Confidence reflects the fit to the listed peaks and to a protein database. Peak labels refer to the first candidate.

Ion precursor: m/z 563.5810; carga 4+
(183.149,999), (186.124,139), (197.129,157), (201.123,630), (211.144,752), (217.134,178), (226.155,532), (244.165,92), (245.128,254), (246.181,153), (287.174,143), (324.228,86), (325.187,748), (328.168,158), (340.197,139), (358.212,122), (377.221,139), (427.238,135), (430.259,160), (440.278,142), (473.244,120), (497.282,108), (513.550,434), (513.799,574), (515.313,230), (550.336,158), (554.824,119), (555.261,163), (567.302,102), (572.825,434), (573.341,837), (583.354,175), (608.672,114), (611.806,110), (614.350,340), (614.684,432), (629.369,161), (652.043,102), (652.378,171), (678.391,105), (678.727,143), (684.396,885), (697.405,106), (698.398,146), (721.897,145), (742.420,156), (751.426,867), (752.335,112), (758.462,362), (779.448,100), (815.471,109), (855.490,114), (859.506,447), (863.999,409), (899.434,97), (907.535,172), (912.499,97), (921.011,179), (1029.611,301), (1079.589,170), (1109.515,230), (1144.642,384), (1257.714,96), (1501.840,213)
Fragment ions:
183.15: int LP-CO
684.40: y19+++
751.43: y14++
573.34: y5
211.14: int LP
325.19: int PLN
201.12: b2
513.80: y19++++ isotope
226.16: int PK
859.51: y8
513.55: y19++++
572.83: y11++
614.68: y17+++ isotope
864.00: y16++
1144.64: y11
758.46: y7
614.35: y17+++
1029.61: y10
245.13: int PF
515.31: y10++
1501.84: y14
921.01: y17++
217.13: int PF-CO
652.38: y18+++ isotope
629.37: y12++
430.26: y8++
328.17: int PVM
550.34: int PLNPK
197.13: int PV
742.42: y14-H2O++
246.18: y2
287.17: y5++
186.12: int GK
340.20: int NPK
377.22: y3
427.24: int PVMV
358.21: int PFL
855.49: y16-NH3++
815.47: y15++
652.04: y18+++
912.50: y17-NH3++
1257.71: y12
324.23: int LPL
Call: SLPLNPKPFLN(+0.98)GLTGKPVMVK, very strong
Chemical formula: C105H175N25O27S; Calculated mass: 2250.2810 Da; Precursor error: +6.2 ppm; Share of listed intensity explained: 84%; Order not fixed by the main ion series: S1-L2, P8-F9, G12-L13, G15-K16, P17-V18, V20-K21

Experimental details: The sample was prepared from Homo sapiens. Protein digestion was performed with trypsin. Fragmentation = HCD.